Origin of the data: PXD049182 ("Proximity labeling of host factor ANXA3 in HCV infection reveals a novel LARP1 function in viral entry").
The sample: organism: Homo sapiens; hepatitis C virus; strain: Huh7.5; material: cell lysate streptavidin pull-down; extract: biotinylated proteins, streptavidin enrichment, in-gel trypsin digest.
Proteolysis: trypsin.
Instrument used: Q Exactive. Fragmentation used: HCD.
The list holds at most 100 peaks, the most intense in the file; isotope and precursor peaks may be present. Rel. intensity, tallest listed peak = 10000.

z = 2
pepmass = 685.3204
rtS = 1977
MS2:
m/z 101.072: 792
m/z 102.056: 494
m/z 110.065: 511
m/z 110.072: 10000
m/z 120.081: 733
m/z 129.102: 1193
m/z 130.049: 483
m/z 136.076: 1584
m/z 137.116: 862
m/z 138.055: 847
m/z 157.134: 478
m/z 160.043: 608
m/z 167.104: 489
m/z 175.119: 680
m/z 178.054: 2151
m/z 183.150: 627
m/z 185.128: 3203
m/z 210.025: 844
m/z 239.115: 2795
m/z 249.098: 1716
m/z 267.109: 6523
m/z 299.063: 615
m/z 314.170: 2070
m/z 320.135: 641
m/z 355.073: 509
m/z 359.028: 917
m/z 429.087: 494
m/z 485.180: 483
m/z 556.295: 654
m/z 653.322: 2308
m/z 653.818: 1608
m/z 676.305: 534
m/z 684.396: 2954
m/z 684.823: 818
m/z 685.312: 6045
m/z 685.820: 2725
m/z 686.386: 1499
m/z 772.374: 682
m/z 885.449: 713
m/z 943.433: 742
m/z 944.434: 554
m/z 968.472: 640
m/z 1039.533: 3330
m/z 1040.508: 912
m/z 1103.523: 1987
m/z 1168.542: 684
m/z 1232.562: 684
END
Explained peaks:
| m/z | ion |
|---|---|
| 185.128 | y1+ +R(+10.01) |
| 314.170 | y2+ +E |
| 556.295 | y4+ +LE |
| 772.374 | y6+ +TD |
| 885.449 | y7+ +I |
| 1103.523 | y9+ +AM(+15.99) |
| 1232.562 | y10+ +E |
| 267.109 | b2+ +HE |
| 485.180 | b4+ +AM(+15.99) |
| 653.322 | y5-H2O+ |
| 1039.533 | y9-CH4SO+ |
| 249.098 | b2-H2O+ |
| 320.135 | b3-H2O+ |
| 239.115 | a2+ |
| 676.305 | p-H2O++ |
| 685.312 | p++ |
| 102.056 | Imm-E |
| 110.072 | Imm-H |
Hits:
  HEAM(+15.99)ITDLEER(+10.01), very high, 99%
Elemental formula: C49[13C]6H90N12[15N]4O22S
Calculated monoisotopic mass: 1368.6219 Da
Precursor mass error: +3.2 ppm
Protein: Myosin-9 (MYH9, P35579)
Location: 1025-1035